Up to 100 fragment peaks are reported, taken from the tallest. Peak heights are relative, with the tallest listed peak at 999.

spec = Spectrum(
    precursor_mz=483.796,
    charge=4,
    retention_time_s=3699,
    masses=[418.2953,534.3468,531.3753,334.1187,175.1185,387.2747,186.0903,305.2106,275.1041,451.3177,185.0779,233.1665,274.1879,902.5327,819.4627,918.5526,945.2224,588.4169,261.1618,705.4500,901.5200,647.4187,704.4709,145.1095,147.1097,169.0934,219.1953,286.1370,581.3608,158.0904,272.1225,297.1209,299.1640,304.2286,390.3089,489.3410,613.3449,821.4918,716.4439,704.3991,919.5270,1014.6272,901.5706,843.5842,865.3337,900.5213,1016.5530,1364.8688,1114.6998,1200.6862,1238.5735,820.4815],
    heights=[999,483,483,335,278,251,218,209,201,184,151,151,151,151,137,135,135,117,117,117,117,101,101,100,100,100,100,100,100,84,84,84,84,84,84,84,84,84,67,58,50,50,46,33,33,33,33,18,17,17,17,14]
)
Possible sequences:
#1 [iTRAQ8plex]-LIGQQGLVDGLFLVR - 99%
Modifications: an iTRAQ 8-plex tag on the N-terminus
Formula: C82[13C]7H150N23[15N]O23
Calculated monoisotopic mass: 1931.1511 Da
Explained intensity: 56%
Bond coverage: 9 of 14
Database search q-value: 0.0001
Organism: Homo sapiens
Assigned peaks: 158.0904: y1-NH3 | 175.1185: y1 | 233.1665: int. LF-CO | 261.1618: int. LF | 272.1225: int. VDG | 274.1879: y2 | 286.1370: int. DGL | 305.2106: intact tag | 387.2747: y3 | 390.3089: a1 | 418.2953: b1 | 531.3753: b2 | 534.3468: y4 | 647.4187: y5 | 819.4627: y7 | 900.5213: y8-H2O | 901.5200: y8-NH3 | 918.5526: y8 | 1014.6272: b7

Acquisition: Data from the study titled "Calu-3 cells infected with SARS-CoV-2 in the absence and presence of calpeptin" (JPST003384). Derived from Homo sapiens. Sample conditions: strain: Calu-3; material: cells. Enzyme: trypsin. The mass spectrometer was TripleTOF 5600.